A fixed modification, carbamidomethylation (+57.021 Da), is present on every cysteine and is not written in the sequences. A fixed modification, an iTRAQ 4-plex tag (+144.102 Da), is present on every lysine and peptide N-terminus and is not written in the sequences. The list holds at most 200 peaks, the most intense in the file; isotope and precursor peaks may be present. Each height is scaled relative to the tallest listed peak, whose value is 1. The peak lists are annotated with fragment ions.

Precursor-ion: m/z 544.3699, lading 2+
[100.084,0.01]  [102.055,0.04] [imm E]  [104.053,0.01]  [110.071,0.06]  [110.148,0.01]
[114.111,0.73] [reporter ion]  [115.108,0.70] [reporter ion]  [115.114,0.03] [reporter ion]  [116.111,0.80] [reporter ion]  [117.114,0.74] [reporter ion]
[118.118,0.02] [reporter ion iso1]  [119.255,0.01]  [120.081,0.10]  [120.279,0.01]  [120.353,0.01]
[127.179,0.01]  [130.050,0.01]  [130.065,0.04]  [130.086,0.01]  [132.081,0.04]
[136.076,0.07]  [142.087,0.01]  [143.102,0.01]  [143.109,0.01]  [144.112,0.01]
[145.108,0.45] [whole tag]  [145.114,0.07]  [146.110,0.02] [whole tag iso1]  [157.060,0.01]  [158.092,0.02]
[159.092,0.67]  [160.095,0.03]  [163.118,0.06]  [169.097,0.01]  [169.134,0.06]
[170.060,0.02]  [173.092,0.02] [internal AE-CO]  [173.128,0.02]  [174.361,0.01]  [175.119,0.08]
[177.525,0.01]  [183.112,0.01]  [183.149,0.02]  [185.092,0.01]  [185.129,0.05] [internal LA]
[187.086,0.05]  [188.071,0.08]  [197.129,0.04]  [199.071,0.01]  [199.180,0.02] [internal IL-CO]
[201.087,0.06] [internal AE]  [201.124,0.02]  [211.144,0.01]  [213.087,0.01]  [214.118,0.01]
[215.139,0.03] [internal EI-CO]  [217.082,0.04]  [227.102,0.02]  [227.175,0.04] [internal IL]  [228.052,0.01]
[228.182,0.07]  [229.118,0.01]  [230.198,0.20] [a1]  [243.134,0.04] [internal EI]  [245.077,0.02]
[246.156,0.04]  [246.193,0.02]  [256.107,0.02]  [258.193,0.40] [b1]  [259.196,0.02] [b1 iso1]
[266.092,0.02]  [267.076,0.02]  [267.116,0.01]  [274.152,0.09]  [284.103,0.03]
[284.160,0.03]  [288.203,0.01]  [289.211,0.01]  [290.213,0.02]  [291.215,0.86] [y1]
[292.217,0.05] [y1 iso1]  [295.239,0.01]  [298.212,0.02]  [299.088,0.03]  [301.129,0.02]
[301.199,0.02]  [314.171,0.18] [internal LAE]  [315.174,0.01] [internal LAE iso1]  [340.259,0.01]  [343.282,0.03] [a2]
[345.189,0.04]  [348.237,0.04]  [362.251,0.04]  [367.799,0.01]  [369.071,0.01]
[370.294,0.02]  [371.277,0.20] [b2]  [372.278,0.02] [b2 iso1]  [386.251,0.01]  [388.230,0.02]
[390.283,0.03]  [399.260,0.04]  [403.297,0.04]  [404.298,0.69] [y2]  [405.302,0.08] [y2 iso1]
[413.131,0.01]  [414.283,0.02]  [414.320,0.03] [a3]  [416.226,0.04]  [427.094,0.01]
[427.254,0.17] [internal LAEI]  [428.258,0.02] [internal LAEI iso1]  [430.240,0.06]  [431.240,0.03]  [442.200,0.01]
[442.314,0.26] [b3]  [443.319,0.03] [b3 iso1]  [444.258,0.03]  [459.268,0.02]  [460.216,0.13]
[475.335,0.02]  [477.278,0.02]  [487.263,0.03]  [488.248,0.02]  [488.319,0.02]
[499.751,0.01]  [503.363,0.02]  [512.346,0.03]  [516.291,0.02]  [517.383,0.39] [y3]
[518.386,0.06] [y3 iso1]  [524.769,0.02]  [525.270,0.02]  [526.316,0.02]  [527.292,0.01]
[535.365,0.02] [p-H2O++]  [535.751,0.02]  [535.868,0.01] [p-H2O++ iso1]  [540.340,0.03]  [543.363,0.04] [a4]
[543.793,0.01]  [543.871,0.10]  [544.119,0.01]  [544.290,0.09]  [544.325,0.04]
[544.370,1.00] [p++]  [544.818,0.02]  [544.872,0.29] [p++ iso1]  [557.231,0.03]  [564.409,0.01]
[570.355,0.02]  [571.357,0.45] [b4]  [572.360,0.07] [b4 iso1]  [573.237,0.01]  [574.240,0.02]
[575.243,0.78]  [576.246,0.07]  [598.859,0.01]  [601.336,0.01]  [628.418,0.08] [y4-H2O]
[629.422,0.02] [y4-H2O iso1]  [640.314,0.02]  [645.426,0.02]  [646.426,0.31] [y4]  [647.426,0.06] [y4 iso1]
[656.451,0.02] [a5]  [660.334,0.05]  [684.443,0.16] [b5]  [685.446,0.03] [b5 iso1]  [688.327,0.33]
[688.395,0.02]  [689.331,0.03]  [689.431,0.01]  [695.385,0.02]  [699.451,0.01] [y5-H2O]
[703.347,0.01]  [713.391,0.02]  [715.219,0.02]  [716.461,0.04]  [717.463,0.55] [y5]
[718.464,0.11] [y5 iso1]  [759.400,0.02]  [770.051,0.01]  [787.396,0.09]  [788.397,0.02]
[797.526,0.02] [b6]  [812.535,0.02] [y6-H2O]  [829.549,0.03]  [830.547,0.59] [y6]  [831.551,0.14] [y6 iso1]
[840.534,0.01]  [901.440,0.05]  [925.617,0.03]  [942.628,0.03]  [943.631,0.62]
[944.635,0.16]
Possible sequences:
* LLAEILK 0.98
Modified residues: only the fixed ones
Formula: C46[13C]6H94N10[15N]2O12
Monoisotopic mass: 1086.7256 Da
Mass error: -0.3 ppm
Observed mass: 1086.725 Da
Order not fixed by the main ion series: none

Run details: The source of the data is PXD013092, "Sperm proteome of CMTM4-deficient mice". Source species: Mus musculus. Recorded for this sample: material: sperm; itraq mix: Cmtm4 knockout and wild type. Cleavage enzyme: trypsin. Spectra were acquired on Q Exactive.